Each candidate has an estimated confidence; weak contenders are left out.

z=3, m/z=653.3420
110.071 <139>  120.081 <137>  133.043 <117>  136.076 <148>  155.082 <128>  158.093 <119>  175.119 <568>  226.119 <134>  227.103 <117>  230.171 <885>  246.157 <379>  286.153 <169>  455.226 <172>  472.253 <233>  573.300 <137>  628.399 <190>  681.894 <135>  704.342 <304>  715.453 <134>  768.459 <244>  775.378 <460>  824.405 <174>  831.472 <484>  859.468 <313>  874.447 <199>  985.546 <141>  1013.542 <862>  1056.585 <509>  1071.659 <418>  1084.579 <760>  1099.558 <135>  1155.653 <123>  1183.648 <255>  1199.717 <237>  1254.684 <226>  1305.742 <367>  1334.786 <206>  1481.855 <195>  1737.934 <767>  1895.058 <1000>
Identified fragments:
175.119  y1
246.157  y2
472.253  y4
573.300  y5
704.342  y6
775.378  y7
874.447  y8
1099.558  y11
628.399  b3
859.468  b5
1013.542  b7
1084.579  b8
1183.648  b9
1254.684  b10
158.093  y1-NH3
455.226  y4-NH3
831.472  a5
985.546  a7
1056.585  a8
1155.653  a9
155.082  int. PG
226.119  int. PGA
227.103  int. PE
133.043  imm. C(cam)
230.171  tag ion
Best hit: [TMT6plex]-RLEAC[Carbamidomethyl]PGAVAMTPEAR (99%)
PTMs: a TMT 6/10/11-plex tag on the N-terminus and carbamidomethylation on C5 | Molecular formula: C79[13C]4H141N24[15N]O25S2 | Monoisotopic mass: 1957.0076 Da | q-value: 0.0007 | Protein match: Cysteine-rich protein 2-binding protein (KAT14, Q9H8E8) | Residues: 474-489 | Protein's organism: Homo sapiens | Order not shown by the fragments: R1-E3, A4-C5, P6-G7, P13-E14

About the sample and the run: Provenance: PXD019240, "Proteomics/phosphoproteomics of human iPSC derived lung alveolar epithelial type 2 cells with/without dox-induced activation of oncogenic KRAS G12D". organism=Homo sapiens. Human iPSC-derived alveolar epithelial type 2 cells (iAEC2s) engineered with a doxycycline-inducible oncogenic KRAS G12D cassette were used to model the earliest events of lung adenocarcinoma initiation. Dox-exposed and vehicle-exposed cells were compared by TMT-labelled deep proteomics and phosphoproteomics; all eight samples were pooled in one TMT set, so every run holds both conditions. Recorded for this sample: strain: iPSC line with NKX2-1 GFP and SFTPC tdTomato reporters; material: iPSC-derived alveolar epithelial type 2 cells; genotype: doxycycline-inducible KRAS G12D in AAVS1; extract: whole proteome; tmt mix: doxycycline vs vehicle. Protease for the digest: trypsin. Instrument | Q Exactive HF-X. Peaks come from MaxQuant's processed lists, in which most multiply charged fragments are given as 1+.